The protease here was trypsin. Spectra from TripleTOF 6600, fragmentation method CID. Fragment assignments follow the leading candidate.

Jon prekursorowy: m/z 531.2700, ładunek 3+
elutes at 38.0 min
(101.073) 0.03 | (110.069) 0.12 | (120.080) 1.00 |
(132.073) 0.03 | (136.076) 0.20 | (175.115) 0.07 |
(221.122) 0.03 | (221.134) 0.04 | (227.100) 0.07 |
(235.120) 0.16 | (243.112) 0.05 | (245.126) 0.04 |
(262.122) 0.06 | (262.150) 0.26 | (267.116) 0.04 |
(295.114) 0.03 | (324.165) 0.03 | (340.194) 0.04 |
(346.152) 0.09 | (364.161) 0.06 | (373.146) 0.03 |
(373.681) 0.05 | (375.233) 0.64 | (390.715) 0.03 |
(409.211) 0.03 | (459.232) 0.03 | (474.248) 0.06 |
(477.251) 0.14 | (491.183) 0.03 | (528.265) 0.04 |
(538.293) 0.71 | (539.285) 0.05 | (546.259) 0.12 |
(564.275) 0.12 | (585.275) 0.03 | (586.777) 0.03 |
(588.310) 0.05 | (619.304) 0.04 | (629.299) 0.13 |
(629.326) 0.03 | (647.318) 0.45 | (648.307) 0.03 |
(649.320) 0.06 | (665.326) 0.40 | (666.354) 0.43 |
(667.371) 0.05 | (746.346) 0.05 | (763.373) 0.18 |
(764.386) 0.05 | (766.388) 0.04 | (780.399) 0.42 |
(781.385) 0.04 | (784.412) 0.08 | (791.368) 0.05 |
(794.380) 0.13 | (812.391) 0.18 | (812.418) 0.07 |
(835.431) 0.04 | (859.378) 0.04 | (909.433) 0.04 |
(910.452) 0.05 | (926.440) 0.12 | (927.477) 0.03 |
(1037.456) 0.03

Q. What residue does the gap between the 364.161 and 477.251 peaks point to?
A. The interval measures 113.090 and matches leucine or isoleucine (L/I), residue mass 113.084.

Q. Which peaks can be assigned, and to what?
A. 262.15 = y(2) +SR, 375.23 = y(3) +L, 538.29 = y(4) +Y, 666.35 = y(5) +Q, 780.40 = y(6) +N, 927.48 = y(7) +F, 235.12 = b(2) +HP, 364.16 = b(3) +E, 477.25 = b(4) +L, 564.28 = b(5) +S, 665.33 = b(6) +T, 812.39 = b(7) +F, 926.44 = b(8) +N, 245.13 = y(2)-NH3, 649.32 = y(5)-NH3, 763.37 = y(6)-NH3, 910.45 = y(7)-NH3, 346.15 = b(3)-H2O, 459.23 = b(4)-H2O, 546.26 = b(5)-H2O, 647.32 = b(6)-H2O, 324.17 = b(6)-H2O++, 794.38 = b(7)-H2O, 1037.46 = b(9)-NH3, 528.27 = int. PELST, 110.07 = imm. H, 120.08 = imm. F, 136.08 = imm. Y

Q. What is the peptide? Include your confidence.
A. HPELSTFNQYLSR
P(correct): 99%
Also possible: none close

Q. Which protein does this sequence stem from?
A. FAS1 domain-containing protein (LOC115700491, A0AB40EB65), residues 33 to 45.